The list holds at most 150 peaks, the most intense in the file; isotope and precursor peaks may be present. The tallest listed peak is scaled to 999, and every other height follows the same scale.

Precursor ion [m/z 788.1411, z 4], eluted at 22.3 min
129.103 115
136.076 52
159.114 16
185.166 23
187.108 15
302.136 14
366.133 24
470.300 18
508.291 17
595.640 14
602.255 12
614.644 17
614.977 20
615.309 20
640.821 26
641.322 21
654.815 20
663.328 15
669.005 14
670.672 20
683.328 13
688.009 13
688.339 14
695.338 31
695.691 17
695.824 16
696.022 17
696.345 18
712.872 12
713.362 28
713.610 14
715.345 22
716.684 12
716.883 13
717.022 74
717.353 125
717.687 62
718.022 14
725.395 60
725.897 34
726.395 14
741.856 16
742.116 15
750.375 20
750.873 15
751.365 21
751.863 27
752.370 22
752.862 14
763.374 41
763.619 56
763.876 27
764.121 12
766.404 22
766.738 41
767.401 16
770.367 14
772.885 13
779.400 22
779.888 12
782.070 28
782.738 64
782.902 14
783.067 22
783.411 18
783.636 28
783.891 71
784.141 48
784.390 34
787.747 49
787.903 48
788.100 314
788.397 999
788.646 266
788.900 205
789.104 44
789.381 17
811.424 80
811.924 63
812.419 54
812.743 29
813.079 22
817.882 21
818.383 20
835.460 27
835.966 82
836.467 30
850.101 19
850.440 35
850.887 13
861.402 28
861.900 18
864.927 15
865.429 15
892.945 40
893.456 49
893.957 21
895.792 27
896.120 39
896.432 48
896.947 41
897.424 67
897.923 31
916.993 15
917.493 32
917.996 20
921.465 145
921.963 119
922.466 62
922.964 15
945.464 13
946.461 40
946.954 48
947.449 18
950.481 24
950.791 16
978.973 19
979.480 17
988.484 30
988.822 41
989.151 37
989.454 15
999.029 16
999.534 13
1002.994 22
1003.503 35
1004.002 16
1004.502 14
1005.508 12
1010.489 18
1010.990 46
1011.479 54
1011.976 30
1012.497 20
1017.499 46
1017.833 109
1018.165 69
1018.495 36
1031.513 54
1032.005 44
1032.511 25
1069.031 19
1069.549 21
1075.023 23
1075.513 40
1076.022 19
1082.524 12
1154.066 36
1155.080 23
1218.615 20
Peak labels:
imm Y: 136.076
a2: 159.114
b2: 187.108
b3: 302.136
int SDY: 366.133
int LEKV: 470.300
y4: 508.291
y15^3: 595.640
b5: 602.255
y16^3: 614.644
y16^3 13C: 614.977
y16^3 13C2: 615.309
b12^2: 654.815
y17^3: 669.005
b13^2: 683.328
y18^3: 688.009
y18^3 13C: 688.339
b6: 715.345
y12-NH3^2: 716.883
y12^2: 725.395
y12^2 13C: 725.897
y12^2 13C2: 726.395
y27^4: 763.374
y27^4 13C: 763.619
y27^4 13C2: 763.876
y27^4 13C3: 764.121
y13^2: 782.902
y13^2 13C: 783.411
parent-H2O^4: 783.636
parent-NH3^4: 783.891
parent-NH3^4 13C: 784.141
parent-NH3^4 13C2: 784.390
y14^2: 811.424
y14^2 13C: 811.924
y14^2 13C2: 812.419
y23^3: 850.101
y23^3 13C: 850.440
b16^2: 850.887
y15^2: 892.945
y24^3: 895.792
y24^3 13C: 896.120
y16^2: 921.465
y16^2 13C: 921.963
y16^2 13C2: 922.466
y16^2 13C3: 922.964
y26^3: 988.484
y26^3 13C: 988.822
y26^3 13C2: 989.151
y17^2: 1002.994
y17^2 13C: 1003.503
y17^2 13C2: 1004.002
y17^2 13C3: 1004.502
y27^3: 1017.499
y27^3 13C: 1017.833
y27^3 13C2: 1018.165
y27^3 13C3: 1018.495
y18^2: 1031.513
y18^2 13C: 1032.005
y18^2 13C2: 1032.511
y21^2: 1154.066
Hits:
- VSDYHLKGSTGYGYGDQGRETLEKVYAR [99%]
Calculated monoisotopic mass: 3148.5214 Da | Precursor error: +4.4 ppm | Bond coverage: 15 of 27 | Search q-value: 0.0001 | Protein match: Cystathionine beta-lyase family protein involved in aluminum resistance (SAMN02745219_00443, A0A1M6BM43) | Order not fixed by the main ion series: G8-T10, Q17-K24, V25-R28

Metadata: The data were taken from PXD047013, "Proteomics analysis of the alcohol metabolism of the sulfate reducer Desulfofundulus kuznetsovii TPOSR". The sample under study is from Desulfofundulus sp. TPOSR. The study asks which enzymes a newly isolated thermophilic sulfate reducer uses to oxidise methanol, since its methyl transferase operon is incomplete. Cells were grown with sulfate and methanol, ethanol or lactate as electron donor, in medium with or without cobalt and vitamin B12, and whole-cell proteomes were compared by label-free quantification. Conditions of this sample: strain: TPOSR (DSM 110707); genome: GCF_011393055.1; material: cells; treatment: lactate (20 mM) as electron donor; time: mid-exponential phase. Enzymatic digestion was performed using trypsin. Instrument: Orbitrap Exploris 480; fragmentation: HCD.